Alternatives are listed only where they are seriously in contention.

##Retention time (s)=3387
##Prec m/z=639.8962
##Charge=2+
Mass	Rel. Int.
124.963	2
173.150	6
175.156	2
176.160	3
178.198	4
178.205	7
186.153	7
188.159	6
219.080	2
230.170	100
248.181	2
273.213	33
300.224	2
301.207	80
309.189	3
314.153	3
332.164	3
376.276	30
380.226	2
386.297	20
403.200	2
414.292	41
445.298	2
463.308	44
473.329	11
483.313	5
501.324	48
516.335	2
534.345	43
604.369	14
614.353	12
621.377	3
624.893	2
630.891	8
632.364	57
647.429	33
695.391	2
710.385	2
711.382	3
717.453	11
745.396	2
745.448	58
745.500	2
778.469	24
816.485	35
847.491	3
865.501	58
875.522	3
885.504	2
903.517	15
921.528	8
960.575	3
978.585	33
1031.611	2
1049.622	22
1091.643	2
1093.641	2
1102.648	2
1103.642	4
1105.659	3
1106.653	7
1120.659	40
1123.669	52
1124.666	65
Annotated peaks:
219.080 → int SM
230.170 → tag ion
273.213 → a1
301.207 → b1
314.153 → int ISM-18
332.164 → int ISM
376.276 → y1
386.297 → a2
403.200 → int SMLA
414.292 → b2
445.298 → y2-18
463.308 → y2
473.329 → a3
483.313 → b3-18
501.324 → b3
516.335 → y3-18
534.345 → y3
604.369 → a4
614.353 → b4-18
630.891 → p-18^2
632.364 → b4
647.429 → y4
717.453 → a5
745.448 → b5
778.469 → y5
816.485 → b6
847.491 → y6-18
865.501 → y6
875.522 → a7
885.504 → b7-18
903.517 → b7
960.575 → y7-18
978.585 → y7
Possible identities: {"(+229.16)-AISMLASK(+229.16)": "99%"}
Molecular formula: C51[13C]8H105N11[15N]2O15S; Calculated monoisotopic mass: 1277.7783 Da; Precursor mass error: -0.3 ppm; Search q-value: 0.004; Protein's organism: Mus musculus; Measured neutral mass: 1277.778 Da

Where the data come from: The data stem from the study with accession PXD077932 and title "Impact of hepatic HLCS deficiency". Species of origin: Mus musculus. Sample details: run type: fraction series; material: liver; genotype: Hlcs floxed; time: 24 h fasted; tmt mix: eGFP-injected control and iCre-injected Hlcs liver knockout; fraction: 12. Digestion protease: trypsin. Instrument = Orbitrap Fusion Lumos; fragmentation = HCD.